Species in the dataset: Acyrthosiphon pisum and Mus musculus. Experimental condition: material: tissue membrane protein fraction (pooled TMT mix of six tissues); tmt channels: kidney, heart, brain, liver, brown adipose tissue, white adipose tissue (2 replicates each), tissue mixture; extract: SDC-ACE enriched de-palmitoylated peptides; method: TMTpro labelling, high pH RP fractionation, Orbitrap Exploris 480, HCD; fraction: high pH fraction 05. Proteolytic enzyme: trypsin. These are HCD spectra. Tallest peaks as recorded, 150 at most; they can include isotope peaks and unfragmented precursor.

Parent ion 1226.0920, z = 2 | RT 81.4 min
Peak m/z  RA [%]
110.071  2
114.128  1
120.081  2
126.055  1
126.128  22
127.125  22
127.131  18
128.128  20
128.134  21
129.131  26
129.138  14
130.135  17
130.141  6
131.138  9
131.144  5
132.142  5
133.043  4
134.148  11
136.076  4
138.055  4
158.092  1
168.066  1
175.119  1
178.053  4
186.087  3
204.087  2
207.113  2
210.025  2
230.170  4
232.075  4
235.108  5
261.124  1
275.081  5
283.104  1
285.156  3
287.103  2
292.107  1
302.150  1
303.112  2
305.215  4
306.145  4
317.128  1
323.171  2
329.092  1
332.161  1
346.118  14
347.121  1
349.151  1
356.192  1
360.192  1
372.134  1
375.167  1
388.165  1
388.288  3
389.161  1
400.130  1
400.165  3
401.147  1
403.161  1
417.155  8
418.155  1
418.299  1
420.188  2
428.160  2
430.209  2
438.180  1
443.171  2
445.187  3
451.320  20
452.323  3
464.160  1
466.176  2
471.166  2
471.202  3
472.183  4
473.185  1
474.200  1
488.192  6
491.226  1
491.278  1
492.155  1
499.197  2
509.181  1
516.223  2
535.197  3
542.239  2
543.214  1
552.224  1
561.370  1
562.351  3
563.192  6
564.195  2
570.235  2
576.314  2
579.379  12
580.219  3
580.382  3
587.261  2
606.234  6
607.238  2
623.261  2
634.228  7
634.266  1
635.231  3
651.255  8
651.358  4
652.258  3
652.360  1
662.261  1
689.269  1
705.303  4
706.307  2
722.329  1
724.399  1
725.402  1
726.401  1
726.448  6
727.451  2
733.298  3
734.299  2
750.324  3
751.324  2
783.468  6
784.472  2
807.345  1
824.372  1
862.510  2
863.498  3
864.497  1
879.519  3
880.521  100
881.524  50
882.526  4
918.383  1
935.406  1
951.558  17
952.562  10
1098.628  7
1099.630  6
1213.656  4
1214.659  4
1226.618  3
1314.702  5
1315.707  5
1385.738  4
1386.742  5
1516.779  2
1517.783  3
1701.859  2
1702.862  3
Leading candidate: YAAC(cam)NAVGQMATDFAPGFQK(tmtpro) - 99%
Molecular formula: C102[13C]7H164N26[15N]2O32S2
Calculated monoisotopic mass: 2450.1683 Da
Error: +0.5 ppm
Intensity explained: 83%
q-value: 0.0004
From protein: Importin-5 (Ipo5, Q8BKC5)
Species: Mus musculus
Order not fixed by the main ion series: Y1-A2
Marked peaks: 120.08 [immonium F], 126.13 [tag reporter], 127.13 [tag reporter], 127.13 [tag reporter], 128.13 [tag reporter], 128.13 [tag reporter], 129.13 [tag reporter], 129.14 [tag reporter], 130.14 [tag reporter], 130.14 [tag reporter], 131.14 [tag reporter], 131.14 [tag reporter], 132.14 [tag reporter], 133.04 [immonium C(cam)], 134.15 [tag reporter], 136.08 [immonium Y], 158.09 [internal NA-CO], 186.09 [internal NA], 207.11 [a2], 232.08 [internal AC(cam)], 235.11 [b2], 275.08 [internal C(cam)N], 285.16 [internal NAV], 302.15 [internal PGF], 303.11 [internal AAC(cam)], 305.22 [cleaved tag], 306.15 [b3], 317.13 [internal GQM], 346.12 [internal AC(cam)N], 347.12 [internal AC(cam)N M+1], 356.19 [internal AVGQ], 388.17 [internal GQMA], 417.16 [internal AAC(cam)N], 418.16 [internal AAC(cam)N M+1], 430.21 [internal PGFQ], 438.18 [a4], 445.19 [internal C(cam)NAV], 451.32 [y1], 452.32 [y1 M+1], 466.18 [b4], 552.22 [a5], 561.37 [y2-H2O], 562.35 [y2-NH3], 563.19 [b5-NH3], 564.20 [b5-NH3 M+1], 579.38 [y2], 580.22 [b5], 580.38 [y2 M+1], 623.26 [a6], 634.23 [b6-NH3], 635.23 [b6-NH3 M+1], 651.26 [b6], 652.26 [b6 M+1], 722.33 [a7], 726.45 [y3], 727.45 [y3 M+1], 733.30 [b7-NH3], 734.30 [b7-NH3 M+1], 750.32 [b7], 751.32 [b7 M+1], 783.47 [y4], 784.47 [y4 M+1], 807.35 [b8], 863.50 [y5-NH3], 864.50 [y5-NH3 M+1], 880.52 [y5], 881.52 [y5 M+1], 882.53 [y5 M+2], 918.38 [b9-NH3], 935.41 [b9], 951.56 [y6], 952.56 [y6 M+1], 1098.63 [y7], 1099.63 [y7 M+1], 1213.66 [y8], 1214.66 [y8 M+1], 1314.70 [y9], 1315.71 [y9 M+1], 1385.74 [y10], 1386.74 [y10 M+1], 1516.78 [y11], 1517.78 [y11 M+1], 1701.86 [y13], 1702.86 [y13 M+1]